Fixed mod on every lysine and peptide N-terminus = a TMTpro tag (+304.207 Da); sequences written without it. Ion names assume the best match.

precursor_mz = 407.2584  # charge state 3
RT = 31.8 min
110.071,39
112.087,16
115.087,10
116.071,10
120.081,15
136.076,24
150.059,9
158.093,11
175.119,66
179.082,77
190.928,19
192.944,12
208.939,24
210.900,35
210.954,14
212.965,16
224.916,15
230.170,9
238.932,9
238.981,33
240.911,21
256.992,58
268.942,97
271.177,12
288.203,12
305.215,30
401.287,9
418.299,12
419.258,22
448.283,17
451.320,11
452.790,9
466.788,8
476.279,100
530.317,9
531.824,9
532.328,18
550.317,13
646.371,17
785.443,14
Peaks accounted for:
175.119	y1
288.203	y2
401.287	y3
532.328	y4
646.371	y5
418.299	b1
466.788	b5^2+
158.093	y1-NH3
271.177	y2-NH3
785.443	y6-NH3
112.087	immonium R-NH3
305.215	tag ion
First choice: LRNMLIR
Reliability: 99%
Also possible: nothing close
Elemental formula: C47[13C]7H99N15[15N]2O12S | Precursor error: -1.8 ppm | Share of listed intensity explained: 24%

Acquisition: The sample under study is from Homo sapiens. The sample: strain: LNCaP; material: nuclear lysate. Protein cleavage by trypsin. The instrument in this experiment was Orbitrap Exploris 480; ions were fragmented by HCD.